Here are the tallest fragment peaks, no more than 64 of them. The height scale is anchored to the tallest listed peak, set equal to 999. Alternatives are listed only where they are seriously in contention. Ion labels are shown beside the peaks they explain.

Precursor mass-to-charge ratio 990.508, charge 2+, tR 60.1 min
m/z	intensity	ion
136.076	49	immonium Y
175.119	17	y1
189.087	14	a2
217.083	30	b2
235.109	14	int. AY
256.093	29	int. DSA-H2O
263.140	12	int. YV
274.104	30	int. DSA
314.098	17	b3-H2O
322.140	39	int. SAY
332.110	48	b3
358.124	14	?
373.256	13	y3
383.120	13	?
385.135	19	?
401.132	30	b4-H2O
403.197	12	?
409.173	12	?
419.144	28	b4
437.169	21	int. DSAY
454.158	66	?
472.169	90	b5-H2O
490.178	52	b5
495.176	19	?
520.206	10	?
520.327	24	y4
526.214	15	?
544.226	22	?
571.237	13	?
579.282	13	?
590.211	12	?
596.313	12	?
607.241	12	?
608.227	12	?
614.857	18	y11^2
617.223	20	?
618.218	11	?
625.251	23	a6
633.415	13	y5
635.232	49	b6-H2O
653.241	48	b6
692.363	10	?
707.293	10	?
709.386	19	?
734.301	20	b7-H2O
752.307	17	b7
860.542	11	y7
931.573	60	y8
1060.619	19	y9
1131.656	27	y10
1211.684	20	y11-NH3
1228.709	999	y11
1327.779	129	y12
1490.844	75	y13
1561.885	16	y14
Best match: SEDSAYVPAEANLIFVVR [very strong, 99%]
Elemental formula: C89H138N22O29
Calculated monoisotopic mass: 1979.0000 Da
Explained intensity: 86%
Bonds covered: 14 of 17
Species: Gibberella zeae

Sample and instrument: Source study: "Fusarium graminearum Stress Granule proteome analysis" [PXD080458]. The sample originates from Fusarium graminearum. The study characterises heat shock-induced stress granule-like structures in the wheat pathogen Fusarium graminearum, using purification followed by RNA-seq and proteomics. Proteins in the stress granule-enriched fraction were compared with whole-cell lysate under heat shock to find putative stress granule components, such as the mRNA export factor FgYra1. The sample: extract: stress granule-enriched fraction. The peptides come from proteins digested with trypsin. Recorded on Q Exactive.